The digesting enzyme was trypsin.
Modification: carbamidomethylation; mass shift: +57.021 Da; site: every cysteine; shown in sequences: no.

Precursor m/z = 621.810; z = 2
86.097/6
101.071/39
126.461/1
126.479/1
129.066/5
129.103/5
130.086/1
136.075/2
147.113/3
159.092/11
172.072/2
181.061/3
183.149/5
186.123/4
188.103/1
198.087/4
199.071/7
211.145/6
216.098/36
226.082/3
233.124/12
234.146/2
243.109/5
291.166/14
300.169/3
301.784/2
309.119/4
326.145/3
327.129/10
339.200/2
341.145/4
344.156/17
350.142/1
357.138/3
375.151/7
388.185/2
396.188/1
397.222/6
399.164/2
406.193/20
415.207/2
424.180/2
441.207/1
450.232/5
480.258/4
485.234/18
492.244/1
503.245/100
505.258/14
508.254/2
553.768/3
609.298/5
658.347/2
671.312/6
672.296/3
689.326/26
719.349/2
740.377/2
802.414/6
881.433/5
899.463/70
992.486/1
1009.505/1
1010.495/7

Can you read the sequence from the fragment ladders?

Precursor neutral mass is 1241.605 Da (m/z 621.810, charge state 2+).

Starting from water plus a proton (19.018), the y series reads from the C-terminus:
y1 147.113: +128.095 = K
y2 234.146: +87.033 = S
y3 291.166: +57.020 = G
y4 406.193: +115.027 = a gap consistent with D
y5 503.245: +97.052 = P
y6 689.326: +186.081 = W
y7 802.414: +113.088 = L/I
y8 899.463: +97.049 = P
The gap from the last y ion to the whole peptide (MH+) is 343.15, which corresponds to an unresolved gap

Series: b; read from: N-terminus; start: a proton (1.007):
b2 216.098: +215.091 = possibly N + T, or Q + S
b3 344.156: +128.058 = Q
b4 441.207: +97.051 = P
b6 740.377: +299.170 = possibly L/I + W

Combined: [gap 215.091]QPLWP[gap 115.027]GSK. These steps give only the mass of each gap. Leu and Ile weigh the same, so both are written L.

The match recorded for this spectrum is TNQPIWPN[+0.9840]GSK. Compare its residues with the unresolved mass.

Gap 215.091 -> TN (215.091)
Gap 115.027 -> N[+0.9840] (115.027)
Whole peptide: calculated 1241.604 Da, measured 1241.605.

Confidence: secure
Peaks accounted for:
mz,ion
86.10,Imm-L/I
101.07,Imm-Q
129.10,y1-H2O
130.09,y1-NH3
147.11,y1
159.09,Imm-W
183.15,int. PI-CO
188.10,a2
198.09,b2-H2O
199.07,b2-NH3
211.15,int. PI
216.10,b2
234.15,y2
243.11,int. NQ
291.17,y3
300.17,int. IW
326.15,b3-H2O
327.13,b3-NH3
339.20,int. QPI
344.16,b3
357.14,int. PN[+0.9840]GS
388.19,y4-H2O
397.22,int. PIW
399.16,int. WPN[+0.9840]
406.19,y4
424.18,b4-NH3
441.21,b4
450.23,y8++
485.23,y5-H2O
503.25,y5
505.26,y9-H2O++
609.30,int. PIWPN[+0.9840]
671.31,y6-H2O
672.30,y6-NH3
689.33,y6
740.38,b6
802.41,y7
899.46,y8
1009.51,y9-H2O
1010.50,y9-NH3